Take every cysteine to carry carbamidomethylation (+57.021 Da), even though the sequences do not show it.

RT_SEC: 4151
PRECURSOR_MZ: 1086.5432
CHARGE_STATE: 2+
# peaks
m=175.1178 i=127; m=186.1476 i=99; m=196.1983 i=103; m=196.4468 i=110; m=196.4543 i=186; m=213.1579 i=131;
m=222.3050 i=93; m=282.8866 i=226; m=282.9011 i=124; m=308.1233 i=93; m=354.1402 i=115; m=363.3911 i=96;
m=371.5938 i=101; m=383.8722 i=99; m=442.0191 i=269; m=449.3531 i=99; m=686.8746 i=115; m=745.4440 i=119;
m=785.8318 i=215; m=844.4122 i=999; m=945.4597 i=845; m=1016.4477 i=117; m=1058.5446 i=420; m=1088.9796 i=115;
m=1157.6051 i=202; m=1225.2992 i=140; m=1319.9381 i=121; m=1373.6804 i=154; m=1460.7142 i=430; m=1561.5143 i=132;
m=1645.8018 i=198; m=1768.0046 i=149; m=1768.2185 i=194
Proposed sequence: IVEGQGQSSEVITPSEELNR
Confidence in the match: 0.90
Lower-ranked matches: none found
Modified residues: none
Theoretical neutral mass: 2171.0706 Da
Cleavages seen: 9 of 19
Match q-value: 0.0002
Precursor neutral mass: 2171.072 Da
Peak annotations:
* 175.12 = y1
* 844.41 = y7
* 945.46 = y8
* 1058.54 = y9
* 1157.61 = y10
* 1373.68 = y12
* 1460.71 = y13
* 1645.80 = y15
* 213.16 = b2

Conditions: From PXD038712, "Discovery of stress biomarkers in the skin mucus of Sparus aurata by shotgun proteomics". The specimen is from Sparus aurata. The sample: material: skin mucus; treatment: repeated net-handling. Protease for the digest: trypsin. For these measurements the instrument was Q Exactive.